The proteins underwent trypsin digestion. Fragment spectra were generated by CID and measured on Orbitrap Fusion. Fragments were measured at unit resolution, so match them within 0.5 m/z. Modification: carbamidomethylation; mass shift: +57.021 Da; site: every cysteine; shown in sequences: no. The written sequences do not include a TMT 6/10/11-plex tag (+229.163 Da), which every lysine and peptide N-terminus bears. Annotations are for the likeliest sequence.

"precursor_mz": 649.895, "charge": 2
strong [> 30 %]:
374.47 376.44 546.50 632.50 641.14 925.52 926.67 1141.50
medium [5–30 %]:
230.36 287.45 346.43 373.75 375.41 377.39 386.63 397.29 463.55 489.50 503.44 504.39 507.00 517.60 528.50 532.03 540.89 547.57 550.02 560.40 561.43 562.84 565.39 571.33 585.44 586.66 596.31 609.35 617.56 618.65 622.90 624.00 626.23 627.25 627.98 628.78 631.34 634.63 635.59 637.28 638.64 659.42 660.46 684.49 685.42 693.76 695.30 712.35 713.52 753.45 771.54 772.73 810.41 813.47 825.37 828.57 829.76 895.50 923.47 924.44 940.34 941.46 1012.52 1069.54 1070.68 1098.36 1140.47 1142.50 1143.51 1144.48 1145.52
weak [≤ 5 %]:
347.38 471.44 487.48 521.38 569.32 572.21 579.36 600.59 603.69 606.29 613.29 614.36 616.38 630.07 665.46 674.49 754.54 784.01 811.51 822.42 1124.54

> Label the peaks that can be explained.
y1+ = 376.44; y2+ = 489.50; y3+ = 546.50; y4+ = 674.49; y5+ = 771.54; y6+ = 828.57; y7+ = 925.52; y7++ = 463.55; y8+ = 1012.52; y8++ = 507.00; b1+ = 287.45; b2+ = 374.47; b6+ = 753.45; b7+ = 810.41; b8+ = 923.47; a2+ = 346.43; b4+ or y3-H2O+ = 528.50; prec-H2O++ = 641.14; b2+ iso1 = 375.41; y1+ iso1 = 377.39; y3+ iso1 = 547.57; y5+ iso1 = 772.73; y6+ iso1 = 829.76; b8+ iso1 = 924.44; y7+ iso1 = 926.67

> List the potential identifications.
1) GSPGPQGIK (prob. 99%)